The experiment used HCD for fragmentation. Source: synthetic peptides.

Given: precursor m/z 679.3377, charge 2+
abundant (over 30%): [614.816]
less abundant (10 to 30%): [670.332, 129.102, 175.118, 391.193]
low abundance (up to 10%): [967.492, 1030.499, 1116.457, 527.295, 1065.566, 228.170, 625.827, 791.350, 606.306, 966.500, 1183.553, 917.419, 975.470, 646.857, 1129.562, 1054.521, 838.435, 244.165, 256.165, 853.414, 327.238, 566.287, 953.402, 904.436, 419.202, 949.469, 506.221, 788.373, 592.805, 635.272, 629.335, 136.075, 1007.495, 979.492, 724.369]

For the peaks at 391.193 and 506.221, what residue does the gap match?
Observed difference: 115.028. Matching residue: aspartate (D). Residue mass: 115.027.

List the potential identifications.
EPRALGVEDTDR
Match confidence: 99%

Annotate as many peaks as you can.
{"175.12": "y1+ +R", "391.19": "y3+ +TD", "506.22": "y4+ +D", "791.35": "y7+ +GVE", "904.44": "y8+ +L", "975.47": "y9+ +A", "566.29": "y10++ +R", "614.82": "y11++ +P", "967.49": "b9+", "1183.55": "b11+ +TD", "606.31": "y11-NH3++", "949.47": "b9-H2O+", "670.33": "prec-H2O++"}

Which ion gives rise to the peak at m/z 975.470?
m/z 975.470, ion y9+, the last 9 residues (ALGVEDTDR), charge 1+.

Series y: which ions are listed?
y1, y3, y4, y7, y8, y9, y10 and y11.

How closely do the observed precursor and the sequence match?
The calculated m/z is 679.3390, so the error is -1.8 ppm.

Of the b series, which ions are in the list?
b9 and b11.